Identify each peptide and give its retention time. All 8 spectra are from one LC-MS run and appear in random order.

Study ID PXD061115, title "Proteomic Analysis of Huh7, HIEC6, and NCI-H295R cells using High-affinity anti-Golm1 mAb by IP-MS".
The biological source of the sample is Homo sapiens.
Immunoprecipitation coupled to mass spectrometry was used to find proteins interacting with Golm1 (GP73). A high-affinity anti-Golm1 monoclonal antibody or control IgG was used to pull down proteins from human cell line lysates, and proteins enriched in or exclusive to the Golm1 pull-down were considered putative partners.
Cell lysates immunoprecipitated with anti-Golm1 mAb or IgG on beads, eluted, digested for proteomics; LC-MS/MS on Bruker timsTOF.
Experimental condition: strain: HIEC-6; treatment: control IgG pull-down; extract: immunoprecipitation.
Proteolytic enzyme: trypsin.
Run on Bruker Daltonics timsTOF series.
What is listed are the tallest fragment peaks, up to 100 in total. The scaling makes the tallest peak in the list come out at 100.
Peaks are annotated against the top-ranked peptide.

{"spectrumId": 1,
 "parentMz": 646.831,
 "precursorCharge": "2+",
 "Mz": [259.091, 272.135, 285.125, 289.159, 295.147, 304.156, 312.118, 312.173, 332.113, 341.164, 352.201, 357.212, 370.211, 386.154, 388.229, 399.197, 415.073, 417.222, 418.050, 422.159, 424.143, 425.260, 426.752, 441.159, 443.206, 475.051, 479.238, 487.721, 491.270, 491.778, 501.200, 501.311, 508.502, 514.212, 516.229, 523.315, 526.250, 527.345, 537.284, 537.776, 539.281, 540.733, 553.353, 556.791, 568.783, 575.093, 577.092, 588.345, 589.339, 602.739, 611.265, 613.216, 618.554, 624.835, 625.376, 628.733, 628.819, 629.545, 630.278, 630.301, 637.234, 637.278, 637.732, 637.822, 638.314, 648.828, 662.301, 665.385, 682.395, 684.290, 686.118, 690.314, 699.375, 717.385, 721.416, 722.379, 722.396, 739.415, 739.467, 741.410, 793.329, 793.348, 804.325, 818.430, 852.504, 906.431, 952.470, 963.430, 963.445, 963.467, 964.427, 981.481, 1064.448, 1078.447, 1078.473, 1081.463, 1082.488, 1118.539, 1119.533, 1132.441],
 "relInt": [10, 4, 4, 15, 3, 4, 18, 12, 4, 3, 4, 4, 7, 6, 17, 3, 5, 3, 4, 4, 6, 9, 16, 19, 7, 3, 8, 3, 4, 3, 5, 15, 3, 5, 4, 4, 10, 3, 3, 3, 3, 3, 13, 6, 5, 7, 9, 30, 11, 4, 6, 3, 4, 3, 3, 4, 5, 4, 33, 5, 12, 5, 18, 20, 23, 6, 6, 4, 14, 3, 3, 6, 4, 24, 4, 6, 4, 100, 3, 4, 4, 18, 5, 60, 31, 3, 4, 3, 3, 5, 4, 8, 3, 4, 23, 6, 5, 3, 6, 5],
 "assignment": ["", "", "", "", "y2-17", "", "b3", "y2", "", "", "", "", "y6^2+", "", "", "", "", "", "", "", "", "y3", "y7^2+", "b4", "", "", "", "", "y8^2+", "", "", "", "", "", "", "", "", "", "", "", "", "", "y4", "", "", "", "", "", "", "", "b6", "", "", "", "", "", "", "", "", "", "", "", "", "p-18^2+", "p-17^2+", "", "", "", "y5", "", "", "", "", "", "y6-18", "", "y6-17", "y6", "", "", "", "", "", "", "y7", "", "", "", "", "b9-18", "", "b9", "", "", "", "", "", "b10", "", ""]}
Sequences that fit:
1) (pyro)-QAEEIGEKLHR - confident, 99%
Eluted at 15.7 min

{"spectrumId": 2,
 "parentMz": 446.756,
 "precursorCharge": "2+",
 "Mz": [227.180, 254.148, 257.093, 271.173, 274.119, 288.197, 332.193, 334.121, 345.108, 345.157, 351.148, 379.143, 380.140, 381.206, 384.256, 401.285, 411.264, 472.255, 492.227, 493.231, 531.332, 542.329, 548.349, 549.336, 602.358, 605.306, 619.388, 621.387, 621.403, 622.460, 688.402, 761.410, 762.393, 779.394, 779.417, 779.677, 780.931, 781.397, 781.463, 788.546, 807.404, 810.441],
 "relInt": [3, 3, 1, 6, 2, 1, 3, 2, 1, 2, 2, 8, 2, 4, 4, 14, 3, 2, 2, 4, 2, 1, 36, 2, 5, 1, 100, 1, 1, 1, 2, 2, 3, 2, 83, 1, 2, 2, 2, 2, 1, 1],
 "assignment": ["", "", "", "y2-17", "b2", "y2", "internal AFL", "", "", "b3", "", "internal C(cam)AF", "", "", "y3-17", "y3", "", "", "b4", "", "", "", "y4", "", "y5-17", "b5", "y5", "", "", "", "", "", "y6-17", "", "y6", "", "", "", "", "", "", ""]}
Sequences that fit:
1) IC(cam)AFLLR - confident, 99%
Eluted at 22.0 min

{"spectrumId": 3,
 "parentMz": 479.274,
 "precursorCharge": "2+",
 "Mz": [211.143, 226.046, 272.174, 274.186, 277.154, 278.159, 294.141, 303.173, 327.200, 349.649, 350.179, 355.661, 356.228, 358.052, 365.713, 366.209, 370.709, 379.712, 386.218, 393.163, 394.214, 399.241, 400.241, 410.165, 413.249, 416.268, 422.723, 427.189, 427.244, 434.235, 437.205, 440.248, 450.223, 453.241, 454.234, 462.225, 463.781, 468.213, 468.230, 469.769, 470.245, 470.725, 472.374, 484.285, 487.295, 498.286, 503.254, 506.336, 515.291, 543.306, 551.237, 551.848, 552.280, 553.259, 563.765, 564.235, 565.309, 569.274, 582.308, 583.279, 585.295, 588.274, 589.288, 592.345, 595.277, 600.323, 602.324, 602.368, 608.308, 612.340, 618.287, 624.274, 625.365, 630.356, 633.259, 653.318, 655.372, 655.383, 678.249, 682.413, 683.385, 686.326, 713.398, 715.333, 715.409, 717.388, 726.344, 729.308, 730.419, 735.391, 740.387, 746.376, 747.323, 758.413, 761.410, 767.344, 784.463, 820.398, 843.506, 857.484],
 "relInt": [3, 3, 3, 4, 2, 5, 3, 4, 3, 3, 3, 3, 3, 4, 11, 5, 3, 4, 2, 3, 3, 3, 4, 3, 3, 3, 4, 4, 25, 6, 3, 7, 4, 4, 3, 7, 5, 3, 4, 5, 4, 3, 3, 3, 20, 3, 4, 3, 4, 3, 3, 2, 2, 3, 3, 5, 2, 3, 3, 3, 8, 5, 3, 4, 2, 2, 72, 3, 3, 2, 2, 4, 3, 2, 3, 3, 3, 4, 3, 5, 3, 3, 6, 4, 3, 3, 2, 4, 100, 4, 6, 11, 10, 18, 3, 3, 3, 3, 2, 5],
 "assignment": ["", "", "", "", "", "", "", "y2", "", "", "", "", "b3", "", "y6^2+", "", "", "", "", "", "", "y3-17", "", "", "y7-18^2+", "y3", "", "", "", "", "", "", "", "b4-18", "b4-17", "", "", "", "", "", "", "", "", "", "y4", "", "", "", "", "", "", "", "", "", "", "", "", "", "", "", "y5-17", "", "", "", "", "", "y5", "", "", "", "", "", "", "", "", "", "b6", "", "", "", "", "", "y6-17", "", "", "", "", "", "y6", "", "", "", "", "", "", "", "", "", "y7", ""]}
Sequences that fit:
1) NLKDAIQR - confident, 99%
Eluted at 10.8 min

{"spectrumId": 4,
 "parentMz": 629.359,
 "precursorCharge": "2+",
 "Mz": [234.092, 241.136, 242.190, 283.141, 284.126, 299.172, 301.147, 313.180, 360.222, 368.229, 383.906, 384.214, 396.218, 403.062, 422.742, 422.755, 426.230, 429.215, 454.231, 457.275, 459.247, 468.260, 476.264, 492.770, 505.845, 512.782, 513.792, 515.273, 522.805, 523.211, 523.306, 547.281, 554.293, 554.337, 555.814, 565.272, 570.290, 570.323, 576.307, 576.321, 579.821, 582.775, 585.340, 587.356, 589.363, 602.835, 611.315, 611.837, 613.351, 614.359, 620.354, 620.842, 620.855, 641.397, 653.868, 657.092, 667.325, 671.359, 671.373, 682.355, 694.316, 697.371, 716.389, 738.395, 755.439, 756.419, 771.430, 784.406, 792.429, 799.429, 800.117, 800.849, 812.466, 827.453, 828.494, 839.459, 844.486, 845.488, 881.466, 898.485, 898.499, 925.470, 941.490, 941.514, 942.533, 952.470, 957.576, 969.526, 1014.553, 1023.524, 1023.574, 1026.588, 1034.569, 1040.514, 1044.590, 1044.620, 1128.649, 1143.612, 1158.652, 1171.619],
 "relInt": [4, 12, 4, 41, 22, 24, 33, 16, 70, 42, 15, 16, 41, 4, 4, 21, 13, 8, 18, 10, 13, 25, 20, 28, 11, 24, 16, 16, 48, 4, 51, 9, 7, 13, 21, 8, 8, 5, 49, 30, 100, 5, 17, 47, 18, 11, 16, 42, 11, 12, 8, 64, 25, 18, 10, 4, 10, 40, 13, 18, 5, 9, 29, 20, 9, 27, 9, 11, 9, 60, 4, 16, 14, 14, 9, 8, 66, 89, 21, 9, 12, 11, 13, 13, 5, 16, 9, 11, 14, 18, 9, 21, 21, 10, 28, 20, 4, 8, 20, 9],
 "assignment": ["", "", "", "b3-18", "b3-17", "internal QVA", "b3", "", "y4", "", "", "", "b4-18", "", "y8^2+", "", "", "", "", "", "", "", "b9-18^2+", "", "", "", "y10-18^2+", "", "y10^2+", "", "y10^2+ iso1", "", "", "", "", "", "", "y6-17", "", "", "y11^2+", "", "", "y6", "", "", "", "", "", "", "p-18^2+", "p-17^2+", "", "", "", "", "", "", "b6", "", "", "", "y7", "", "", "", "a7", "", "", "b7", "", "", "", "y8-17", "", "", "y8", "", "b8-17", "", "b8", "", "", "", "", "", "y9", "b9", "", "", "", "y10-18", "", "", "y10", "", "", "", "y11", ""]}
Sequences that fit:
1) VNSLKEQVAAAK - confident, 99%
Eluted at 12.1 min

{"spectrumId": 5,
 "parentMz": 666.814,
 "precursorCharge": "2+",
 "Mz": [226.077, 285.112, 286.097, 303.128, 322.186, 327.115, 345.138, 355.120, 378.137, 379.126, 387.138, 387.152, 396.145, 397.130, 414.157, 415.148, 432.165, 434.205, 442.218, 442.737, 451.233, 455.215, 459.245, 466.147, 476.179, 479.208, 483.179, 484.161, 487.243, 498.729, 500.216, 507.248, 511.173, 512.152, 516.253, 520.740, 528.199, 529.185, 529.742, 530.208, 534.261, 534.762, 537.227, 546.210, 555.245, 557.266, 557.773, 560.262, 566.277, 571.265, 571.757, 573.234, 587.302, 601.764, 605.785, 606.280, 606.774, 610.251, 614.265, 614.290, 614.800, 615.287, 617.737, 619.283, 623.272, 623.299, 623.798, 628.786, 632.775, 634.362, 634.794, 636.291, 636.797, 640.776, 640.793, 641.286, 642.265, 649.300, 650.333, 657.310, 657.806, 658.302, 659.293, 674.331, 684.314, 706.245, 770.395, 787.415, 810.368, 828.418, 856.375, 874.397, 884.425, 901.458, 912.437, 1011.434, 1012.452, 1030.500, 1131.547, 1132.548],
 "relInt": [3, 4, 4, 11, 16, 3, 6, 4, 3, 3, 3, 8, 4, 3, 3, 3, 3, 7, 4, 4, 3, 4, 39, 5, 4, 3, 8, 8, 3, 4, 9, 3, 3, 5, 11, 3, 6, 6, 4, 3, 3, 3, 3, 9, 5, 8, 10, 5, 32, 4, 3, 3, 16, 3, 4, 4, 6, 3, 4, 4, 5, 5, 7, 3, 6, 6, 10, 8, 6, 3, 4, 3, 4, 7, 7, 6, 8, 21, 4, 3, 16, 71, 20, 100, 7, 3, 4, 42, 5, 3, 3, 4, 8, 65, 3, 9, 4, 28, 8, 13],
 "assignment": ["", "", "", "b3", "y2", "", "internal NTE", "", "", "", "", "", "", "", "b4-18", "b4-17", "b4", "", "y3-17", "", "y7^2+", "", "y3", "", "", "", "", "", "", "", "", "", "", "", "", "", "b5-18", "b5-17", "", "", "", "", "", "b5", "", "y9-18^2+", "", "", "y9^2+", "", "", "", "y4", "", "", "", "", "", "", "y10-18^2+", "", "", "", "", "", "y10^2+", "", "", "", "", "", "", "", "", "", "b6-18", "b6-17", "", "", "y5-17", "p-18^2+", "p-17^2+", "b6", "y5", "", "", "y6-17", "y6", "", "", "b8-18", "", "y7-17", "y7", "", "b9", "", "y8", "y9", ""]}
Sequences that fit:
1) SNTENLSQHFR - confident, 99%
Eluted at 12.9 min

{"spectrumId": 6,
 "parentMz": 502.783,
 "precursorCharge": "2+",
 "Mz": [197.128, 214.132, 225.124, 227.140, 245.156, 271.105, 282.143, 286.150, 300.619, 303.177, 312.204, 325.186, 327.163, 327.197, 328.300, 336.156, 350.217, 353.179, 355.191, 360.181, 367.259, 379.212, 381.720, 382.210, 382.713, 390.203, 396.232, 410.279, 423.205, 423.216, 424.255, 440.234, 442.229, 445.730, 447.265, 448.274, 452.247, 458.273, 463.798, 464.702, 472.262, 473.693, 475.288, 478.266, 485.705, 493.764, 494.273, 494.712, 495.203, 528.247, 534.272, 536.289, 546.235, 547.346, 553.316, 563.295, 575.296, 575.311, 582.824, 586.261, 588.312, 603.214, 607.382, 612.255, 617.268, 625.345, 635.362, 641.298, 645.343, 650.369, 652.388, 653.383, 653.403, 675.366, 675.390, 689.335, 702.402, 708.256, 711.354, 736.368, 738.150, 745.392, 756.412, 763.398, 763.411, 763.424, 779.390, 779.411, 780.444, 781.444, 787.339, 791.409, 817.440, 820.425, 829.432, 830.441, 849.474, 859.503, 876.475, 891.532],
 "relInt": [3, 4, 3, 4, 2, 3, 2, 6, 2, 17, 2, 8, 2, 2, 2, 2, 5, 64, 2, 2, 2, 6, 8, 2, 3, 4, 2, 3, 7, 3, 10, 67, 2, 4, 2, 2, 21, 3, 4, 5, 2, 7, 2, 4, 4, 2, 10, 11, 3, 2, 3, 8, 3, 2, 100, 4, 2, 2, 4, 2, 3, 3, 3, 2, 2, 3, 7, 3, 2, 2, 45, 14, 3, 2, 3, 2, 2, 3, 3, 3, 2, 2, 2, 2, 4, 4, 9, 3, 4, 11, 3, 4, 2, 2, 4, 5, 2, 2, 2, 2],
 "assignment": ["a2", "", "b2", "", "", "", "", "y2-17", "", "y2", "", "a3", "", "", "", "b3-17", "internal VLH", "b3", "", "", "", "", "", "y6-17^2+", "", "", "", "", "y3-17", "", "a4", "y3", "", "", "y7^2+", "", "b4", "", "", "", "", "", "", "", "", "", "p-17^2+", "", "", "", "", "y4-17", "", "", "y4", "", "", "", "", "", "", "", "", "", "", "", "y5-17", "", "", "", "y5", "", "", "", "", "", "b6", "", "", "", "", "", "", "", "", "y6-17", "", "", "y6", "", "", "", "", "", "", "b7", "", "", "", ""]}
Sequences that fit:
1) (pyro)-QLQVLHQR - confident, 99%
Eluted at 18.4 min

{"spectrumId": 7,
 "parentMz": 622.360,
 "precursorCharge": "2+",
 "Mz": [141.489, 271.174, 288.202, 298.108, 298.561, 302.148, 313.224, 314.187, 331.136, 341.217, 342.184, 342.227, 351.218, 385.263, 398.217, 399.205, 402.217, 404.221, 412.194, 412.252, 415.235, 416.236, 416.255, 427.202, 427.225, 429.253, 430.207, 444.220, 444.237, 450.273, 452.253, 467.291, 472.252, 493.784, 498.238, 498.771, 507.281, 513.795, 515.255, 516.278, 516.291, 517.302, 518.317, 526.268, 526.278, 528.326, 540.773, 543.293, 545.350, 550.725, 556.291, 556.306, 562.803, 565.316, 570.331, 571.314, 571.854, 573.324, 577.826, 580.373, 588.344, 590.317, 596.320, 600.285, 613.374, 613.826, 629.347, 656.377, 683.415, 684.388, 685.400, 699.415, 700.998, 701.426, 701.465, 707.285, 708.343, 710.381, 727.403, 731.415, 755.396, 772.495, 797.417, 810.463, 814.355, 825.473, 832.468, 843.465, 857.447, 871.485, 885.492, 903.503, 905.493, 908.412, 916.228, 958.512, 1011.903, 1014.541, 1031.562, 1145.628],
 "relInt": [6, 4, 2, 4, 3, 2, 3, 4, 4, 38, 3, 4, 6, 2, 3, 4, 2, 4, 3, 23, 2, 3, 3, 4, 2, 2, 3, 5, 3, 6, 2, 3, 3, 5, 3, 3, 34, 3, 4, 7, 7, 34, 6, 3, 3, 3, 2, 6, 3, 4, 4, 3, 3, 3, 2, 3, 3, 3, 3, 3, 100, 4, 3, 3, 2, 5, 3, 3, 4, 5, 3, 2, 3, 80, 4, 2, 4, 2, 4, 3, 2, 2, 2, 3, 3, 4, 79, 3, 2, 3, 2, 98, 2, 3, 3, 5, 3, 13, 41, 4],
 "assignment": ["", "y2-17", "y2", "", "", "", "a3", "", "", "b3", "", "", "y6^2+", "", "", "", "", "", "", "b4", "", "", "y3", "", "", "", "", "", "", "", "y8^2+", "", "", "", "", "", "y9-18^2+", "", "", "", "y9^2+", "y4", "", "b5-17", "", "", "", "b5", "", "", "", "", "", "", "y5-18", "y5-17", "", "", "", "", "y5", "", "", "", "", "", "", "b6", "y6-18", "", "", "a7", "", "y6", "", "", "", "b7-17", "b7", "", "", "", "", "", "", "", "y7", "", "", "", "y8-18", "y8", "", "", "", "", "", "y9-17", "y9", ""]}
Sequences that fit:
1) VLQAMLATQLR - confident, 99%
Eluted at 22.1 min

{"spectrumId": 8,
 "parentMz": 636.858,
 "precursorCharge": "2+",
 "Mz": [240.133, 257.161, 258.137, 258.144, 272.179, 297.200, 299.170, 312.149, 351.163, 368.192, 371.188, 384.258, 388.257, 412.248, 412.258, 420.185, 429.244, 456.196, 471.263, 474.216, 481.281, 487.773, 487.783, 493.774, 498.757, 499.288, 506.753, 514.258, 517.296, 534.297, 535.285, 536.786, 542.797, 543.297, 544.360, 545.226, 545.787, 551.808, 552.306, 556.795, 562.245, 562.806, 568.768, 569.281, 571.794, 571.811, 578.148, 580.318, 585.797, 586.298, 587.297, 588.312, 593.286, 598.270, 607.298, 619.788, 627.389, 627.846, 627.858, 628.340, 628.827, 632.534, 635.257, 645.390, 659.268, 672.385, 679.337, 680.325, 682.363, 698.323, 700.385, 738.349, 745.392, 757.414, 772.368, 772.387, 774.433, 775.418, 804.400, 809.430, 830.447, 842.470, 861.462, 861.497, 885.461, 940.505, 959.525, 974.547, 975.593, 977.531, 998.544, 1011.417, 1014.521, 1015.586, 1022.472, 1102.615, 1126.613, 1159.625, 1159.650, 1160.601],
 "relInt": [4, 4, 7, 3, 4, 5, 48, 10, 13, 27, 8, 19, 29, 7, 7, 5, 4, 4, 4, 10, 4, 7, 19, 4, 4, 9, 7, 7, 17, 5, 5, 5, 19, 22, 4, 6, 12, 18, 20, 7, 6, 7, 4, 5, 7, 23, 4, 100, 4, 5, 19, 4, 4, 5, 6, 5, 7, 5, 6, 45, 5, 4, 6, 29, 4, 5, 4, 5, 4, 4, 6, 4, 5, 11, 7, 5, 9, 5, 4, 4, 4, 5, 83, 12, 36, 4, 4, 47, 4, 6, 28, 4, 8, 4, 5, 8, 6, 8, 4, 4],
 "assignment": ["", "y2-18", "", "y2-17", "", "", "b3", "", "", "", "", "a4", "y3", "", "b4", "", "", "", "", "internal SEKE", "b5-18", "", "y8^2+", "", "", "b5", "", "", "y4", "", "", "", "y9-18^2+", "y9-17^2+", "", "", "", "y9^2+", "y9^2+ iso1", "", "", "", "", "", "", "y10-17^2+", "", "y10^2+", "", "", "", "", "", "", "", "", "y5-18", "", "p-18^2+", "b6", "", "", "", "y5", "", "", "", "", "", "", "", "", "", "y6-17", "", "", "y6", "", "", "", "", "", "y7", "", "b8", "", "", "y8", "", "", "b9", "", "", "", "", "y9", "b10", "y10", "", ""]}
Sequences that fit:
1) IGQLSEKEIQK - confident, 99%
Eluted at 13.3 min